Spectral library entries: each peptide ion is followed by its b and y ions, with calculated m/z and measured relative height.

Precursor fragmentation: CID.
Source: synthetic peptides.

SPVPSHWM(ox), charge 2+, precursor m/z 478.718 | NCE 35
185.092 <90> (b2)
284.160 <300> (b3)
303.156 <20> (b6²⁺)
337.142 <50> (y5²⁺)
352.133 <50> (y2)
386.676 <330> (y6²⁺)
435.202 <90> (y7²⁺)
576.224 <30> (y4)
605.304 <30> (b6)
673.276 <999> (y5)
772.345 <100> (y6)
791.383 <20> (b7)

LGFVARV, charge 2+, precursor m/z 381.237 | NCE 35
118.086 <20> (y1)
171.113 <380> (b2)
274.187 <130> (y2)
296.184 <929> (y5²⁺)
318.181 <420> (b3)
322.698 <250> (b6²⁺)
324.695 <10> (y6²⁺)
345.224 <979> (y3)
417.250 <310> (b4)
444.293 <919> (y4)
488.287 <50> (b5)
591.361 <999> (y5)
644.388 <120> (b6)
648.383 <549> (y6)

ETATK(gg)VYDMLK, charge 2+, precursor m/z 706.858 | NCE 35
260.197 <80> (y2)
302.135 <10> (b3)
384.702 <110> (y6²⁺)
391.237 <280> (y3)
403.182 <20> (b4)
506.264 <549> (y4)
556.294 <320> (y8²⁺)
577.263 <10> (b9²⁺)
591.813 <509> (y9²⁺)
633.805 <70> (b10²⁺)
642.337 <160> (y10²⁺)
645.320 <90> (b5)
669.328 <999> (y5)
744.389 <100> (b6)
768.396 <809> (y6)
907.452 <90> (b7)
1010.534 <290> (y7)
1022.479 <110> (b8)
1111.582 <150> (y8)
1153.519 <50> (b9)
1182.619 <80> (y9)
1266.604 <120> (b10)

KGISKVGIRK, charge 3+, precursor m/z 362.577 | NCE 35
237.163 <23> (y4²⁺)
286.698 <272> (y5²⁺)
299.208 <23> (b3)
303.214 <45> (y2)
307.205 <45> (b6²⁺)
350.745 <340> (y6²⁺)
394.261 <68> (y7²⁺)
416.298 <45> (y3)
450.803 <91> (y8²⁺)
470.309 <295> (b9²⁺)
473.319 <204> (y4)
479.314 <999> (y9²⁺)
514.335 <91> (b5)
572.388 <45> (y5)